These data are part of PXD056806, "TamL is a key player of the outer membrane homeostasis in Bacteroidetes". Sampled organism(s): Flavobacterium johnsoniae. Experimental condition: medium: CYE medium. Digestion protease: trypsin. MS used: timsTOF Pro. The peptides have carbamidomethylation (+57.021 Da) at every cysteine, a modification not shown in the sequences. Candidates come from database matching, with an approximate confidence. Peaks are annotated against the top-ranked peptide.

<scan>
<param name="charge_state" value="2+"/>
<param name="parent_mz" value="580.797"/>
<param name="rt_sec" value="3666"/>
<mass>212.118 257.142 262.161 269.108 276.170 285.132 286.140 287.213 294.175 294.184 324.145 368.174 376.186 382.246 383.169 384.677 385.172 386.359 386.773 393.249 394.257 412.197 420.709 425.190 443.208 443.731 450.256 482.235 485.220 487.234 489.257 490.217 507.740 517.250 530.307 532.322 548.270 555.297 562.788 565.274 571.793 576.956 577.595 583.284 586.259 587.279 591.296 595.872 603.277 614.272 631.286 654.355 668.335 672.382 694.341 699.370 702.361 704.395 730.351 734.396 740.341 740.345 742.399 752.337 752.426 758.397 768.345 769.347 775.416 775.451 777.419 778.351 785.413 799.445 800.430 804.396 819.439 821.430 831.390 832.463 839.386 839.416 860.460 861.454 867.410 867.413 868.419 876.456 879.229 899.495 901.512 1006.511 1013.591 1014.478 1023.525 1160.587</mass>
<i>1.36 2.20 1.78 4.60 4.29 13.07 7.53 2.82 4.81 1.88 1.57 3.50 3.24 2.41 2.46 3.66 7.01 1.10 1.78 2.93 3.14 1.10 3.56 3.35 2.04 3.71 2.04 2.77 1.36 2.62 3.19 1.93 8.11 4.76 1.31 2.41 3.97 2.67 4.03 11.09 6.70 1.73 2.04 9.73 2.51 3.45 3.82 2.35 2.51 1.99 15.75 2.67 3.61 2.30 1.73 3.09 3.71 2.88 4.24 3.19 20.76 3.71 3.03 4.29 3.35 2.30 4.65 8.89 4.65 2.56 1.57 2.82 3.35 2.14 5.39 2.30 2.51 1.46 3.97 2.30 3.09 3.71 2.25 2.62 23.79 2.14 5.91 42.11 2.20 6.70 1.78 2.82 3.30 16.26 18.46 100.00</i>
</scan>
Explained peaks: {"257.14": "a2", "276.17": "y2-H2O", "285.13": "b2", "294.18": "y2", "368.17": "b3-H2O", "383.17": "int. GSTH", "384.68": "b7++", "393.25": "y3", "425.19": "b4-H2O", "443.21": "b4", "507.74": "b9++", "530.31": "y4", "571.79": "prec-H2O++", "631.29": "b6", "740.35": "a7", "758.40": "y7-NH3", "768.35": "b7", "775.42": "y7", "839.42": "a8", "867.41": "b8", "868.42": "b8 iso1", "876.46": "y8", "1006.51": "y9-NH3", "1014.48": "b9", "1023.53": "y9", "1160.59": "prec"}
ID: HFTGSTHVFK, probability 0.99
Mods: none
Molecular formula: C54H77N15O14